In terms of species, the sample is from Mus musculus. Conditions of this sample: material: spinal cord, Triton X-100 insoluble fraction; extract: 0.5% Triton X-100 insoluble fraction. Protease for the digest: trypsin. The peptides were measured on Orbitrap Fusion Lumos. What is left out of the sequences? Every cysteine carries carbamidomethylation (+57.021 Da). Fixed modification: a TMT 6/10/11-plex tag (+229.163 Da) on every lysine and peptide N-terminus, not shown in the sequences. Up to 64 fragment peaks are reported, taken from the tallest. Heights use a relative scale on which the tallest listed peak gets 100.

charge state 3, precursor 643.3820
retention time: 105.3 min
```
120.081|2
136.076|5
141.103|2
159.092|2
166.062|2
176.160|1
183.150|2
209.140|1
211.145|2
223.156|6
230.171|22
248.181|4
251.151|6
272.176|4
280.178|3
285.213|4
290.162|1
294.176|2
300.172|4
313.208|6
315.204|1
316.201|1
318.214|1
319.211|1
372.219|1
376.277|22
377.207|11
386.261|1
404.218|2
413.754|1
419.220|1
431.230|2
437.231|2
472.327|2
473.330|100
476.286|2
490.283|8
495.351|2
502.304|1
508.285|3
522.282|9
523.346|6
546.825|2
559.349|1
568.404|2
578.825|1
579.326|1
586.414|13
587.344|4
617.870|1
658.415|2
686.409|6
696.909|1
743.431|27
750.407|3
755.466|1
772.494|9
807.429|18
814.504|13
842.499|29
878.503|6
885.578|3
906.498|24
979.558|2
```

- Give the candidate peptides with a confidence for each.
  M(+15.99)PLYGVHLWLPK, secure

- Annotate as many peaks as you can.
  y(1)+ +K (376.28), y(2)+ +P (473.33), y(3)+ +L (586.41), y(4)+ +W (772.49), y(5)+ +L (885.58), b(1)+ +M(+15.99) (377.21), b(3)+ +PL (587.34), b(4)+ +Y (750.41), b(5)+ +G (807.43), b(6)+ +V (906.50), b(7)++ +H (522.28), b(8)++ +L (578.83), y(3)-H2O+ (568.40), y(4)-NH3+ (755.47), b(3)-CH4SO+ (523.35), b(4)-CH4SO+ (686.41), b(5)-CH4SO+ (743.43), b(6)-CH4SO+ (842.50), b(7)-CH4SO+ (979.56), a(3)+ (559.35), a(6)+ (878.50), internal PL-CO (183.15), internal PL (211.15), internal HL-CO (223.16), internal HL (251.15), internal LW-CO (272.18), internal LW (300.17), internal PLYG (431.23), internal HLW (437.23), immonium Y (136.08), immonium W (159.09), intact tag (230.17), b(8)++ isotope (579.33)